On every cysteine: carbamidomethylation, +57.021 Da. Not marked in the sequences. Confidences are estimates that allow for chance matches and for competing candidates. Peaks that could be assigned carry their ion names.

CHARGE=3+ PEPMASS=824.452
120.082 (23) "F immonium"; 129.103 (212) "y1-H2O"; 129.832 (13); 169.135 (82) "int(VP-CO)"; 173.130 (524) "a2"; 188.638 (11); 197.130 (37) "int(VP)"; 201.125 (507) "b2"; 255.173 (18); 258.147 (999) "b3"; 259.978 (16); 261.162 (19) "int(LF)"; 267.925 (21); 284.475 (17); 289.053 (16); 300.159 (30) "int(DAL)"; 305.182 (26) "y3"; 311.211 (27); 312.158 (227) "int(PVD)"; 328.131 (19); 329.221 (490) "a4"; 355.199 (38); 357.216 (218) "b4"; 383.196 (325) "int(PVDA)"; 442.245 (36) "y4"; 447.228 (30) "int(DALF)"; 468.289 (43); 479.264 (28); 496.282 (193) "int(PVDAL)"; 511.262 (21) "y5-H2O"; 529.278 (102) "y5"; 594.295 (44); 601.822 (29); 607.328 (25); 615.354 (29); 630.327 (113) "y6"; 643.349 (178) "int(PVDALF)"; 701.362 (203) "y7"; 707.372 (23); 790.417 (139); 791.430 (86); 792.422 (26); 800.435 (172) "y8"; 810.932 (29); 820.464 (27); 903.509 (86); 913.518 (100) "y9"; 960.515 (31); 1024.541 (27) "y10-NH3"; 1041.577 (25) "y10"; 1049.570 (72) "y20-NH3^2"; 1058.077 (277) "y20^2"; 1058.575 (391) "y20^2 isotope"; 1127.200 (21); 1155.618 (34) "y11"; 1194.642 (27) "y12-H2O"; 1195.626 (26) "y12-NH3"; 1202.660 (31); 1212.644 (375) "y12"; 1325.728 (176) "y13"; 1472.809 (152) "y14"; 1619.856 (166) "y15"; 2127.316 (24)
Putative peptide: SLGVPVDALFFIGNQLVATSHTGK - 99%
Mods: none | Elemental formula: C113H179N29O33 | Matched intensity: 88% | Bond coverage: 16 of 23 | Protein: BTB/POZ domain-containing protein KCTD3 (KCTD3, Q9Y597) | Residues: 276-299 | Order taken from the database: S1-L2, P5-L9, T22-K24

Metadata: The biological source of the sample is Homo sapiens. The spectra were recorded with HCD fragmentation.